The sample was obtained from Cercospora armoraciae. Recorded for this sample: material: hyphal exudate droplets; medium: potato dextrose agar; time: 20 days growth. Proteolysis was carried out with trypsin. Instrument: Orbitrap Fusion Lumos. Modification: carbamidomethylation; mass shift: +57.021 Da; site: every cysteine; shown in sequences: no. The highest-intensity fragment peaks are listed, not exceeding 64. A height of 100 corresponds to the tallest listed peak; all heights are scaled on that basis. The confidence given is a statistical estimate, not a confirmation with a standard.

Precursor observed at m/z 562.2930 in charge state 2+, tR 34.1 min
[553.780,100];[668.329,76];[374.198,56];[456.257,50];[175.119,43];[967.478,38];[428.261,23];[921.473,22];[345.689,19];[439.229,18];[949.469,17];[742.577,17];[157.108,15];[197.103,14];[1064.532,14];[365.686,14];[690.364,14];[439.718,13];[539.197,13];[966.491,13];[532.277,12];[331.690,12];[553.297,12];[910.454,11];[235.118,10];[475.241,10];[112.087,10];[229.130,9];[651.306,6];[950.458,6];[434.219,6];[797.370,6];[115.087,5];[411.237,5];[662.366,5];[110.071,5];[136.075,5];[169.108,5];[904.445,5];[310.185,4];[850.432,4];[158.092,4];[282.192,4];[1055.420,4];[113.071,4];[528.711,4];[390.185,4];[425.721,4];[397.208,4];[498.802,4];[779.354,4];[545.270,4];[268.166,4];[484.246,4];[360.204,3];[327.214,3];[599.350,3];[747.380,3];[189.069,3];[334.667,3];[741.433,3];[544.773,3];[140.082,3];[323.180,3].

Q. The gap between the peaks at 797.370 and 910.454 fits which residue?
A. The distance between the peaks is 113.084, which fits the residue mass of leucine or isoleucine (L/I), 113.084.

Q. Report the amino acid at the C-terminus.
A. Residue: arginine (R).

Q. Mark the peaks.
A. 175.119 -> y1; 434.219 -> y4; 668.329 -> y6; 334.667 -> y6 2+; 797.370 -> y7; 910.454 -> y8; 967.478 -> y9; 484.246 -> y9 2+; 327.214 -> b3; 456.257 -> b4; 690.364 -> b6; 345.689 -> b6 2+; 747.380 -> b7; 374.198 -> b7 2+; 439.718 -> b8 2+; 949.469 -> b9; 475.241 -> b9 2+; 157.108 -> y1-H2O; 158.092 -> y1-NH3; 229.130 -> y2-NH3; 651.306 -> y6-NH3; 779.354 -> y7-H2O; 390.185 -> y7-H2O 2+; 950.458 -> y9-NH3; 197.103 -> b2-NH3; 310.185 -> b3-NH3; 439.229 -> b4-NH3; 365.686 -> b7-NH3 2+; 428.261 -> a4; 921.473 -> a9; 553.780 -> precursor-NH3 2+; 189.069 -> int(GM); 235.118 -> int(PH); 397.208 -> int(GIEP); 110.071 -> imm. H; 112.087 -> imm. R-NH3

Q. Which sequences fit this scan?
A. RGIEPHGMAR - firm, 99%

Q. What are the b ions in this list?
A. b3, b4, b6, b7, b8 and b9.

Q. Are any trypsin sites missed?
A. It contains 1, located after R1.